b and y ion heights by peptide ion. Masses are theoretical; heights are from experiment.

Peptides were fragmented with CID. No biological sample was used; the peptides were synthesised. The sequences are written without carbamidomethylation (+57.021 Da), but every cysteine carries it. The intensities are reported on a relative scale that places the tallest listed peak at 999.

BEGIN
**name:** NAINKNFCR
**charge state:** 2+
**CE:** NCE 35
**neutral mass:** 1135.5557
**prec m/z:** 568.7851
|Product m/z|rel_int|Ion|
|:-:|:-:|:-:|
|175.12|40|y1|
|186.09|90|b2|
|271.16|20|b5^2+|
|298.63|20|y4^2+|
|299.17|280|b3|
|335.15|70|y2|
|362.68|40|y5^2+|
|401.71|20|b7^2+|
|413.21|40|b4|
|419.70|160|y6^2+|
|476.25|709|y7^2+|
|481.73|40|b8^2+|
|482.22|190|y3|
|511.76|230|y8^2+|
|541.31|130|b5|
|596.26|589|y4|
|655.35|50|b6|
|724.36|330|y5|
|802.42|30|b7|
|838.40|999|y6|
|951.48|200|y7|
|962.45|50|b8|
END

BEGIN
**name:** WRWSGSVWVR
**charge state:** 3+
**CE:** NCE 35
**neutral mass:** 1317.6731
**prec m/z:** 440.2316
|Product m/z|rel_int|Ion|
|:-:|:-:|:-:|
|175.12|30|y1|
|230.64|160|y3^2+|
|274.19|170|y2|
|280.17|160|y4^2+|
|308.65|20|b4^2+|
|323.69|40|y5^2+|
|337.16|40|b5^2+|
|343.19|40|b2|
|352.20|20|y6^2+|
|380.68|110|b6^2+|
|395.71|20|y7^2+|
|430.21|440|b7^2+|
|460.27|999|y3|
|488.75|20|y8^2+|
|523.25|110|b8^2+|
|529.27|30|b3|
|559.34|120|y4|
|566.80|30|y9^2+|
|572.79|20|b9^2+|
|616.30|30|b4|
|646.37|40|y5|
|673.32|80|b5|
|703.39|20|y6|
|760.35|120|b6|
|859.42|80|b7|
END

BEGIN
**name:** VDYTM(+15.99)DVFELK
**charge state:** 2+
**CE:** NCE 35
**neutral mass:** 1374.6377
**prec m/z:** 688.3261
|Product m/z|rel_int|Ion|
|:-:|:-:|:-:|
|215.10|30|b2|
|260.20|150|y2|
|378.17|60|b3|
|389.24|130|y3|
|449.22|10|y7^2+|
|479.21|60|b4|
|499.75|70|y8^2+|
|536.31|410|y4|
|581.28|999|y9^2+|
|626.25|100|b5|
|635.38|120|y5|
|638.79|100|y10^2+|
|741.28|90|b6|
|750.40|270|y6|
|840.34|170|b7|
|897.44|440|y7|
|987.41|120|b8|
|998.49|509|y8|
|1116.46|150|b9|
|1161.55|290|y9|
|1229.54|180|b10|
|1276.58|70|y10|
END

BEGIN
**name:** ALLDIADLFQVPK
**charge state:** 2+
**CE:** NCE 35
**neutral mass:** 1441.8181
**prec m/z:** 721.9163
|Product m/z|rel_int|Ion|
|:-:|:-:|:-:|
|244.17|430|y2|
|298.21|40|b3|
|343.23|300|y3|
|413.24|210|b4|
|471.29|250|y4|
|515.80|10|y9^2+|
|526.32|240|b5|
|597.36|200|b6|
|618.36|480|y5|
|629.86|230|y11^2+|
|686.40|20|y12^2+|
|712.39|160|b7|
|731.45|100|y6|
|825.47|300|b8|
|846.47|500|y7|
|917.51|849|y8|
|972.54|300|b9|
|1030.59|160|y9|
|1100.60|400|b10|
|1145.62|220|y10|
|1199.67|999|b11|
|1258.70|80|y11|
|1296.72|20|b12|
END